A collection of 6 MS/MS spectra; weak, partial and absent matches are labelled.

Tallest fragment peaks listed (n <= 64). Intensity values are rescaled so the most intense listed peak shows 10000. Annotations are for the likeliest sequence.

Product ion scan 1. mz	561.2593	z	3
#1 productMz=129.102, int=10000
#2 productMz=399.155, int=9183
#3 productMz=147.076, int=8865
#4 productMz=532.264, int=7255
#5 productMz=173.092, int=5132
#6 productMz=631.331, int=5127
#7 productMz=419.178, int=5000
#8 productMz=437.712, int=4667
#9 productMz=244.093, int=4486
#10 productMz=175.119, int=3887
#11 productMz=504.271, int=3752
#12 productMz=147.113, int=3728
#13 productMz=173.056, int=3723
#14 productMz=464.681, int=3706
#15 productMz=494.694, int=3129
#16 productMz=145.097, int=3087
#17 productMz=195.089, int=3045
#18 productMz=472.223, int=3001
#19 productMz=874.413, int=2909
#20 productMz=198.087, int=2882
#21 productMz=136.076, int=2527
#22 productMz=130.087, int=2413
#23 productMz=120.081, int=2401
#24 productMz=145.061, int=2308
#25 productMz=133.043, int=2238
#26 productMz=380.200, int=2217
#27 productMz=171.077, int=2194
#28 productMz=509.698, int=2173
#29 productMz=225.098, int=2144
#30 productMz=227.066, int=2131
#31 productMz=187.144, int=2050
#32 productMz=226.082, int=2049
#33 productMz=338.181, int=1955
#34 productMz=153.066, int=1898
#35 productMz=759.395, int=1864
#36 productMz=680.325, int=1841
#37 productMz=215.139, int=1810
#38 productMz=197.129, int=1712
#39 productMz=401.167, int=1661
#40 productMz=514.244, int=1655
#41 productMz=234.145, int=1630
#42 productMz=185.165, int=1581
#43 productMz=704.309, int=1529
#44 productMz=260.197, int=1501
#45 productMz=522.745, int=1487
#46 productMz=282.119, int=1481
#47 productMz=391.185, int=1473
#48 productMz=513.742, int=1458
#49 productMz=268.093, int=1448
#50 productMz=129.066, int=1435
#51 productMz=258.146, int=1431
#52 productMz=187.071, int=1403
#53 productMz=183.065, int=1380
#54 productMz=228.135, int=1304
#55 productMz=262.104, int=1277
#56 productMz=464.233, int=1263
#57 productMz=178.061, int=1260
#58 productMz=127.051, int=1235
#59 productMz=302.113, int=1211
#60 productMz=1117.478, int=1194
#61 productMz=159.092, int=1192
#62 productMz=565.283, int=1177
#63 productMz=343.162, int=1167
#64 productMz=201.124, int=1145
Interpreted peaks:
m/z 147.076: y2 +GA
m/z 262.104: y3 +D
m/z 195.089: b2 +GH
m/z 282.119: b3 +S
m/z 419.178: b4 +H
m/z 532.264: b5 +I
m/z 631.331: b6 +V
m/z 759.395: b7 +Q
m/z 380.200: b7²⁺
m/z 874.413: b8 +D
m/z 437.712: b8²⁺
m/z 129.066: y2-H2O
m/z 244.093: y3-H2O
m/z 401.167: b4-H2O
m/z 1117.478: b10-H2O
m/z 391.185: a4
m/z 504.271: a5
m/z 338.181: internal-SHI
m/z 343.162: internal-VQD
m/z 133.043: imm C(cam)
Candidate sequences: {"GHSHIVQDC(cam)TLTADGA": "99%"}
PTMs: carbamidomethylation on C9; Monoisotopic mass: 1680.7526 Da; Bonds covered: 9 of 15; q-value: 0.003; Precursor neutral mass: 1680.756 Da; Specificity: one end was not made by the enzyme; Order taken from the database: G1-H2, C9-A13, G15-A16

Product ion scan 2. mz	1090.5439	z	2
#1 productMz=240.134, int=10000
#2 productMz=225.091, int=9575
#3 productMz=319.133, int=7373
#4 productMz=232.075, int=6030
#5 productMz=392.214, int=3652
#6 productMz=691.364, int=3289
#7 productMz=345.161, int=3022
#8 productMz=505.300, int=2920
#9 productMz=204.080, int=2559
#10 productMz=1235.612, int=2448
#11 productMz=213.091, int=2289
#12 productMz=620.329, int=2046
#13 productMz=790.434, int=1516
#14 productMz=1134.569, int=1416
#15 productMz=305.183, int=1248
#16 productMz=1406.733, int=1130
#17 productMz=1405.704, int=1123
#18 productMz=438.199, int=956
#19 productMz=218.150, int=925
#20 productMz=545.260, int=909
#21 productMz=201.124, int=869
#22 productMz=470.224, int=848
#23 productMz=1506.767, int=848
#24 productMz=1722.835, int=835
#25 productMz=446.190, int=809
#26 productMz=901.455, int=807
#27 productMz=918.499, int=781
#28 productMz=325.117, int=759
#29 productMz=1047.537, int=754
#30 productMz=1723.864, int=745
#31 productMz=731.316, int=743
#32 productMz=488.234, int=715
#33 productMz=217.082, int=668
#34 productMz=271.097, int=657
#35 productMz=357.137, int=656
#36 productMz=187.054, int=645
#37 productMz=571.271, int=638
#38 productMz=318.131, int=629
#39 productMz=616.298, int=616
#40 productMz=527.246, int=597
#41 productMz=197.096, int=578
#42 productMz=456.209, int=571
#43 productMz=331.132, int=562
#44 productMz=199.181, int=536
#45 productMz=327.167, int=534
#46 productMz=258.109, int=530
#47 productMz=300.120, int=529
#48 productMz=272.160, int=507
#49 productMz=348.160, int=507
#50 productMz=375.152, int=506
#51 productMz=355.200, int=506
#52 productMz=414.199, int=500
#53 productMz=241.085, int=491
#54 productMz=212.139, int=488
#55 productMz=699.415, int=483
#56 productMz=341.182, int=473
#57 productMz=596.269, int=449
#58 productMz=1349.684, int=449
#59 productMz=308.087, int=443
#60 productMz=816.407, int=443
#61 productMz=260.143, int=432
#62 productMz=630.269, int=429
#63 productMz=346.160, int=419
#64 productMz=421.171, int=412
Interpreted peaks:
m/z 218.150: y2 +AK
m/z 305.183: y3 +S
m/z 392.214: y4 +S
m/z 505.300: y5 +I
m/z 620.329: y6 +D
m/z 691.364: y7 +A
m/z 790.434: y8 +V
m/z 918.499: y9 +Q
m/z 1047.537: y10 +E
m/z 1134.569: y11 +S
m/z 1235.612: y12 +T
m/z 1405.704: y14 +GI
m/z 1506.767: y15 +T
m/z 1722.835: y17 +SE
m/z 232.075: b2 +GC(pam)
m/z 345.161: b3 +I
m/z 201.124: y2-NH3
m/z 901.455: y9-NH3
m/z 204.080: a2
m/z 217.082: internal-SE
m/z 258.109: internal-EQ
m/z 272.160: internal-TGI
m/z 300.120: internal-SET-H2O
m/z 318.131: internal-SET
m/z 375.152: internal-SETG
m/z 414.199: internal-QVAD
m/z 446.190: internal-TSEQ
Candidate sequences: {"GC(pam)IISETGITSEQVADISSAK": "75%"}
Precursor neutral mass: 2179.073 Da

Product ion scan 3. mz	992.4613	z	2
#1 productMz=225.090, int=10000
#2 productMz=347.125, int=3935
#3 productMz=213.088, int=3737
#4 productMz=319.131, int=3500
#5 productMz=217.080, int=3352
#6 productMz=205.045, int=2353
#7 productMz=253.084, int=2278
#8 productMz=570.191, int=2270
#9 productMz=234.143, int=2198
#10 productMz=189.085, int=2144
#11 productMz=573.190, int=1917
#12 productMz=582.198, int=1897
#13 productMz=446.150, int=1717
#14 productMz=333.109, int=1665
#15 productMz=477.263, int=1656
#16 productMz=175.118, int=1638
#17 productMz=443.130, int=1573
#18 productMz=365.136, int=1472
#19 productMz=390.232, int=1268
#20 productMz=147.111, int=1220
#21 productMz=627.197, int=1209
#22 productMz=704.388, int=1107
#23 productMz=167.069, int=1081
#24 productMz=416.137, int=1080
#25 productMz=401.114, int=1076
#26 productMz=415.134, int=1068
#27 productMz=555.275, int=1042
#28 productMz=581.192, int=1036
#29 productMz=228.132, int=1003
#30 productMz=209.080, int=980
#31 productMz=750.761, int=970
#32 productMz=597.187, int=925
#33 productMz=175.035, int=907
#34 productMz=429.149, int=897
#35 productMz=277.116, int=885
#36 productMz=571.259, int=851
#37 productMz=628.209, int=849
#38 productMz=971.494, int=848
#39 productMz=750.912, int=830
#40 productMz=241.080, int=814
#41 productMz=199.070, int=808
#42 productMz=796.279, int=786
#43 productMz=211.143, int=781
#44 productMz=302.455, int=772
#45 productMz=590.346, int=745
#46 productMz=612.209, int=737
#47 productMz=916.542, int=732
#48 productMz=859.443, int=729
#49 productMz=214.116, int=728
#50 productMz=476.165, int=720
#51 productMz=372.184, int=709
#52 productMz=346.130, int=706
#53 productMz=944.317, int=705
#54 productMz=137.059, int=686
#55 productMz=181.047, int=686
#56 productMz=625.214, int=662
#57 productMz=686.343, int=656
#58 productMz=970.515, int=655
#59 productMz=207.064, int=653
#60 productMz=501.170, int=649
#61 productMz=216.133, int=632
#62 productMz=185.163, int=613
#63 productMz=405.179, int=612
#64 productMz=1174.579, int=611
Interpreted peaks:
m/z 147.111: y1 +K
m/z 234.143: y2 +S
m/z 390.232: y4 +GV
m/z 477.263: y5 +S
m/z 590.346: y6 +L
m/z 704.388: y7 +N
m/z 916.542: y9 +LV
m/z 217.080: b2 +SE
m/z 216.133: y2-H2O
m/z 199.070: b2-H2O
m/z 189.085: a2
Candidate sequences: {"SEESDDFEQLVNLSGVSK picked at isotope +1": "90%", "SEESDDFEQ(deam)LVNLSGVSK": "10%"}
Either deamidation, or the instrument picked a heavier isotope.
PTMs: none; Monoisotopic mass: 1981.9116 Da; Bonds covered: 8 of 17; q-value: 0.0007; Precursor neutral mass: 1982.908 Da (M+1 peak); Order taken from the database: S1-E2, E3-Q9, L10-V11, G15-V16

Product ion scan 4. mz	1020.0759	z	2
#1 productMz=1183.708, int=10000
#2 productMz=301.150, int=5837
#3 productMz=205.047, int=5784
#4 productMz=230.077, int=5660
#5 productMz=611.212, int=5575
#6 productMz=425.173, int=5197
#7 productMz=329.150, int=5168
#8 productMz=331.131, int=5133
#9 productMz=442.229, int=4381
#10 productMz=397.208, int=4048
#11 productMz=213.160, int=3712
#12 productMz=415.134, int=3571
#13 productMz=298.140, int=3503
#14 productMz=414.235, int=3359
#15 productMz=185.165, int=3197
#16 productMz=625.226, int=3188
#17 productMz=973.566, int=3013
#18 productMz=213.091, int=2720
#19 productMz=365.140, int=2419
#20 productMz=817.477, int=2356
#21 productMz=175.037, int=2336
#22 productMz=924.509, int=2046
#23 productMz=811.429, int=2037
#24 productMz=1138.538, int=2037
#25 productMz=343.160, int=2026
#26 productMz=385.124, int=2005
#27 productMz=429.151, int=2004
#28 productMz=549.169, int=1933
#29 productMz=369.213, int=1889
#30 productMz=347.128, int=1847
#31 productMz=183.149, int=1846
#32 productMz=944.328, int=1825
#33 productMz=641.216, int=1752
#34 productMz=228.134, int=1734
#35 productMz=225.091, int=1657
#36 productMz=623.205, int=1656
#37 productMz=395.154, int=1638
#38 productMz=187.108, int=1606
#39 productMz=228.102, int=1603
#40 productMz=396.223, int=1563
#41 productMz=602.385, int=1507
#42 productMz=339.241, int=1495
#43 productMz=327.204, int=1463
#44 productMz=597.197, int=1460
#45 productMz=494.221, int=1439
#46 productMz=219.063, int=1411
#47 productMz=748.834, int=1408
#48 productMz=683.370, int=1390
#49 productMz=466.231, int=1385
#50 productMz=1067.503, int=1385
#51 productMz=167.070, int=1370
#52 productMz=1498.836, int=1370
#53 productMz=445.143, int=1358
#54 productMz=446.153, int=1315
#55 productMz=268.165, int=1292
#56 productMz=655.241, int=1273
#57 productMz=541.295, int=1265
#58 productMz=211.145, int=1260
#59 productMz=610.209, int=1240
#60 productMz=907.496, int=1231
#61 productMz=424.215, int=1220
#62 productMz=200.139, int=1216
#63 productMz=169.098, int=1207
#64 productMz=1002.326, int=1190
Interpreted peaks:
m/z 602.385: y5
m/z 817.477: y7 +NT
m/z 973.566: y9 +GV
m/z 1183.708: y11 +PI
m/z 1498.836: y14 +DSL
m/z 230.077: b3 +GGD
m/z 329.150: b4 +V
m/z 442.229: b5 +L
m/z 541.295: b6 +V
m/z 424.215: b5-H2O
m/z 301.150: a4
m/z 414.235: a5
m/z 268.165: internal-PIG
Candidate sequences: {"GGDVLVDSLPIGVNTTQILK": "90%"}
PTMs: none; Monoisotopic mass: 2038.1310 Da; Bonds covered: 8 of 19; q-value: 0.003; Precursor neutral mass: 2038.137 Da; Specificity: one end was not made by the enzyme; Order taken from the database: G1-D3, D7-L9, P10-I11, G12-V13, N14-T15, T16-K20

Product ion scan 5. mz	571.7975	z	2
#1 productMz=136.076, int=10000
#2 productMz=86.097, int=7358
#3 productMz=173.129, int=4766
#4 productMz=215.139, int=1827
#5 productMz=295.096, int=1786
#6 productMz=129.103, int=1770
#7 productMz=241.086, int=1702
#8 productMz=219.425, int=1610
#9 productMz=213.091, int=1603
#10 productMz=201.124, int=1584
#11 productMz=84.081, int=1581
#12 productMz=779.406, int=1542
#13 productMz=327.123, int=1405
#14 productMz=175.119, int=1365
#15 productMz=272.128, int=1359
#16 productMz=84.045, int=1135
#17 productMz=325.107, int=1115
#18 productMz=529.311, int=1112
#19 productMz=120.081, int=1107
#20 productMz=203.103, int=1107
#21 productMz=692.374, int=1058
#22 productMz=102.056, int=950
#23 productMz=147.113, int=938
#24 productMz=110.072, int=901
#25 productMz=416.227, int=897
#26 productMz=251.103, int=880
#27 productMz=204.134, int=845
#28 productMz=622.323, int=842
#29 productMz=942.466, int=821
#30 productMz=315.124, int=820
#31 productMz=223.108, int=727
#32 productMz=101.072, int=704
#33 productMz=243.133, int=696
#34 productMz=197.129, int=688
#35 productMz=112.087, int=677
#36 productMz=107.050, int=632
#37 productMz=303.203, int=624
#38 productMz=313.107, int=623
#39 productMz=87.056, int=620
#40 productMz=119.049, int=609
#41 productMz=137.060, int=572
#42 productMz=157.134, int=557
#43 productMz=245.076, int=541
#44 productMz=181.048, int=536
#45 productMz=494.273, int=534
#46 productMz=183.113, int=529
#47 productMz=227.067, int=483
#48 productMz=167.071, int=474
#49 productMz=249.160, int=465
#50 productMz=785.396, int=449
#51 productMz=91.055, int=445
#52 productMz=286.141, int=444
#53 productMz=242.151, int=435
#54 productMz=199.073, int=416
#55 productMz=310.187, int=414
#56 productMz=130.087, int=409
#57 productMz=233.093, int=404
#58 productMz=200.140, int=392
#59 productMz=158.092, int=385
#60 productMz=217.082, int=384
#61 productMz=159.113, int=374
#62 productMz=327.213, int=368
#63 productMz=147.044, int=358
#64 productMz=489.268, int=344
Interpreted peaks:
m/z 203.103: y2 +PS
m/z 416.227: y4 +GR
m/z 529.311: y5 +I
m/z 692.374: y6 +Y
m/z 779.406: y7 +S
m/z 942.466: y8 +Y
m/z 201.124: b2 +SL
m/z 183.113: b2-H2O
m/z 173.129: a2
m/z 223.108: internal-YS-CO
m/z 233.093: internal-YS-H2O
m/z 251.103: internal-YS
m/z 327.213: internal-IGR
m/z 86.097: imm L/I
m/z 112.087: imm R-NH3
m/z 136.076: imm Y
Candidate sequences: {"SLYSYIGRPS": "90%"}
PTMs: none; Monoisotopic mass: 1141.5768 Da; Bonds covered: 6 of 9; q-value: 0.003; Precursor neutral mass: 1141.580 Da; Specificity: one end was not made by the enzyme; Order taken from the database: S1-L2, G7-R8, P9-S10

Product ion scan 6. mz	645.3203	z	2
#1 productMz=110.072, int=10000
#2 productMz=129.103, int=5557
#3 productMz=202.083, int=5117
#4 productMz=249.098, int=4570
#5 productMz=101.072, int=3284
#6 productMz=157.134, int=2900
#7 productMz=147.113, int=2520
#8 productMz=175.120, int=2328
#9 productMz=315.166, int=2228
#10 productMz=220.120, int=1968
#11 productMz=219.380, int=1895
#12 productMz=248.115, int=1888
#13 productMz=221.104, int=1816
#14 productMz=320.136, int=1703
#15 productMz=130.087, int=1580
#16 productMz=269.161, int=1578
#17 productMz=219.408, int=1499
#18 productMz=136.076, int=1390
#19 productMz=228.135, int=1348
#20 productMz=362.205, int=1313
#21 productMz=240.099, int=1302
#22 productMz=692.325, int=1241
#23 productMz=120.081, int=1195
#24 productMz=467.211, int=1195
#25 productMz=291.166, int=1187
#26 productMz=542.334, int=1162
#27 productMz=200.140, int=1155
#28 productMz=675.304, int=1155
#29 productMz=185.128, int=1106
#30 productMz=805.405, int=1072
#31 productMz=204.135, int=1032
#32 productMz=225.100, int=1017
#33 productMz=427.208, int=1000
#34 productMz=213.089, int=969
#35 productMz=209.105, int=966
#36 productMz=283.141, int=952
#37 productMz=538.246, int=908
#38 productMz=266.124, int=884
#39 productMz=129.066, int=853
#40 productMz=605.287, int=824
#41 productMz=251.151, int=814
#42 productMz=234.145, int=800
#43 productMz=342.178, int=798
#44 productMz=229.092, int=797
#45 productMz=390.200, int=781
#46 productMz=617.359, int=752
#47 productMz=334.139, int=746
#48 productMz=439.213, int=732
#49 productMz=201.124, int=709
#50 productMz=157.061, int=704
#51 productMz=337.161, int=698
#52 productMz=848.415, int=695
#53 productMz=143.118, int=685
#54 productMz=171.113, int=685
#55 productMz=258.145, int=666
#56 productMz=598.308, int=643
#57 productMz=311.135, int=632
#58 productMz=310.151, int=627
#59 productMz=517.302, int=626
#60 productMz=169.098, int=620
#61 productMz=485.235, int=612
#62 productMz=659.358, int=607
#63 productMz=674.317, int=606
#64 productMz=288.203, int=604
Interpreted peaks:
m/z 269.161: y2 +HL
m/z 485.235: y4 +ES
m/z 266.124: b2 +QH
m/z 337.161: b3 +A
m/z 692.325: b6 +FAH
m/z 805.405: b7 +I
m/z 251.151: y2-H2O
m/z 248.115: b2-H2O
m/z 249.098: b2-NH3
m/z 320.136: b3-NH3
m/z 674.317: b6-H2O
m/z 675.304: b6-NH3
m/z 101.072: a1
m/z 427.208: internal-HAFA
m/z 110.072: imm H
m/z 120.081: imm F
Candidate sequences: {"QHAFAHIESHL": "99%"}
PTMs: none; Monoisotopic mass: 1288.6313 Da; Bonds covered: 5 of 10; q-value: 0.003; Precursor neutral mass: 1288.626 Da; Specificity: one end was not made by the enzyme; Order taken from the database: Q1-H2, F4-H6, E8-S9, H10-L11

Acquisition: Organism: Saccharomyces cerevisiae. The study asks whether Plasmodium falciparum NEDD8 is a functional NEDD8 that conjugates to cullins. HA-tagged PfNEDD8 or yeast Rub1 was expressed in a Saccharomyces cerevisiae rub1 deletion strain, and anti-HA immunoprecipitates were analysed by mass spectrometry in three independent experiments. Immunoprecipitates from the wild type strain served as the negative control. Experimental condition: strain: BY4741; material: anti-HA immunoprecipitate of cell lysate; genotype: rub1 deletion expressing HA-tagged P. falciparum NEDD8; treatment: anti-HA immunoprecipitation; medium: YPD; extract: in-gel tryptic digest. Digestion was done with trypsin. The measurements used Q Exactive HF as the mass spectrometer and HCD for fragmentation.